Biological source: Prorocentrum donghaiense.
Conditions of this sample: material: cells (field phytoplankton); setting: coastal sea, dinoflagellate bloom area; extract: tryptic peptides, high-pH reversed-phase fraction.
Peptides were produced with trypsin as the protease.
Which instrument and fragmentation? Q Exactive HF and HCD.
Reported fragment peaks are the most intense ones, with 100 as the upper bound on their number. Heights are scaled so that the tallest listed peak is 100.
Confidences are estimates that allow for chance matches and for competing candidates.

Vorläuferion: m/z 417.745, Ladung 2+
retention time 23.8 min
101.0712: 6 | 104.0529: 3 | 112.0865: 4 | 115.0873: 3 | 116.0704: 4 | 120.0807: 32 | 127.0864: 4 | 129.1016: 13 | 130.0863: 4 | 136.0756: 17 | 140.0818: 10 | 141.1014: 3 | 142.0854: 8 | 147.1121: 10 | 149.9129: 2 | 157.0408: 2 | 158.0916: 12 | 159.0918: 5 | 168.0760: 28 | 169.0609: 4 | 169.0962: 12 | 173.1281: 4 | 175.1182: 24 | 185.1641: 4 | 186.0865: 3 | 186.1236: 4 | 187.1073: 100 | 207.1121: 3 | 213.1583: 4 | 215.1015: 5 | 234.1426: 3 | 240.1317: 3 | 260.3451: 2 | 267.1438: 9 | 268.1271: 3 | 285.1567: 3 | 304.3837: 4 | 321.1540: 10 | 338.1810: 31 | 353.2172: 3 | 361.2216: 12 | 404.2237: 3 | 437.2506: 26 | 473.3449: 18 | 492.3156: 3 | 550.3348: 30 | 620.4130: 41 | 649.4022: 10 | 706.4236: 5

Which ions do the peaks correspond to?
y1 +R = 175.1182 | y2 +Y = 338.1810 | y3 +V = 437.2506 | y4 +L = 550.3348 | y5 +V = 649.4022 | y6 +G = 706.4236 | b2 +QG = 186.0865 | b3 +V = 285.1567 | y2-NH3 = 321.1540 | b2-H2O = 168.0760 | b2-NH3 = 169.0609 | b3-H2O = 267.1438 | b3-NH3 = 268.1271 | a1 = 101.0712 | a2 = 158.0916 | imm R-NH3 = 112.0865 | imm Y = 136.0756

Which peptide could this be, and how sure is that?
QGVLVYR
Conf.: 99%